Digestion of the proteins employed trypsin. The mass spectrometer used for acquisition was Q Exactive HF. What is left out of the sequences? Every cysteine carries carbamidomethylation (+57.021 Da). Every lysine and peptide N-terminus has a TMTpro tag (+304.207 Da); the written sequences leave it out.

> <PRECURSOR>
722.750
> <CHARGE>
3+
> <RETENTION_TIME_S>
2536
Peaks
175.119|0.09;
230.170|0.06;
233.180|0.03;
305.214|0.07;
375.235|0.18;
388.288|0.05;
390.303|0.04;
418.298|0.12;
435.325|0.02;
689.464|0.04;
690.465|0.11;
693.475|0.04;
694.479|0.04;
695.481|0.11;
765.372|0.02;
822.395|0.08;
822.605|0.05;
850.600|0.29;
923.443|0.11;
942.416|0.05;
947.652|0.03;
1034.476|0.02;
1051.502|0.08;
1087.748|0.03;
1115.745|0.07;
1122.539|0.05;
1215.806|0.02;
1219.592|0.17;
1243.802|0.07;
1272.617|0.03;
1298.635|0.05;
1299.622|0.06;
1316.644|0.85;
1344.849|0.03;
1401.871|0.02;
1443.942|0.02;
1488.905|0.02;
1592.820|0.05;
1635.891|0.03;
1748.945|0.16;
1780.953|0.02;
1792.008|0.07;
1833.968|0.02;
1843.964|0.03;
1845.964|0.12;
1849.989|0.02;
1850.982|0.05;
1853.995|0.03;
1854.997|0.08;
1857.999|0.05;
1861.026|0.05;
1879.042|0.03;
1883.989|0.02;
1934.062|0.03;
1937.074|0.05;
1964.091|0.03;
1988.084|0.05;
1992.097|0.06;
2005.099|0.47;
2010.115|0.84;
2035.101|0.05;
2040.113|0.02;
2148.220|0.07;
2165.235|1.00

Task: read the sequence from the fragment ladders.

The neutral mass calculated from the precursor m/z 722.750 and charge 3+ is 2165.228 Da.

We read the y series from the C-terminus, starting from water plus a proton (19.018):
y1 175.119: +156.101 = R
y3 375.235: +200.116 = maybe L/I + S, or T + V; order not shown
y? 765.372: +390.137 = an unread stretch
y? 822.395: +57.023 = G
y? 923.443: +101.048 = T
y? 1051.502: +128.059 = Q
y? 1122.539: +71.037 = A
y? 1219.592: +97.053 = P
y? 1316.644: +97.052 = P
y? 1748.945: +432.301 = K(+304.21)
From the last y ion up to MH+: 417.29 = L/I with the terminal +304.21

For the b series, read from the N-terminus and start from a proton (1.007):
b1 418.298: +417.291 = L/I with the terminal +304.21
b2 850.600: +432.302 = K(+304.21)
b3 947.652: +97.052 = P
b5 1115.745: +168.093 = maybe A + P; order not shown
b6 1243.802: +128.057 = Q
b7 1344.849: +101.047 = T
b8 1401.871: +57.022 = G
b9 1488.905: +87.034 = S
b? 1792.008: +303.103 = an unread stretch
b? 1879.042: +87.034 = S
From the last b ion to the whole peptide (MH+, less water): 269.18 = maybe L/I + R; order not shown

Across the two ladders, b 1879.042 to the complement of y 175.119: 113.08 = L/I

The steps fix LKPPAQTGS(303.103 Da)SLR, where a mass stands for residues that they leave open. I and L are not distinguished.

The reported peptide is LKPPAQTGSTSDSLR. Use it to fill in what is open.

The gap of 303.103 is TSD, calculated 303.107.
Whole peptide: calculated 2165.230 Da, measured 2165.228.

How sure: confident
Explained peaks: 1316.64 y13; 850.60 b2; 375.24 y3; 1219.59 y12; 1748.95 y14; 418.30 b1; 923.44 y9; 175.12 y1; 822.40 y8; 1051.50 y10; 1243.80 b6; 305.21 intact tag; 1115.75 b5; 1792.01 b12; 1299.62 y13-NH3; 1861.03 b13-H2O; 822.61 a2; 1298.64 y13-H2O; 1122.54 y11; 390.30 a1; 1087.75 a5; 1344.85 b7; 1879.04 b13; 947.65 b3; 1401.87 b8; 1034.48 y10-NH3; 765.37 y7; 1215.81 a6; 1488.91 b9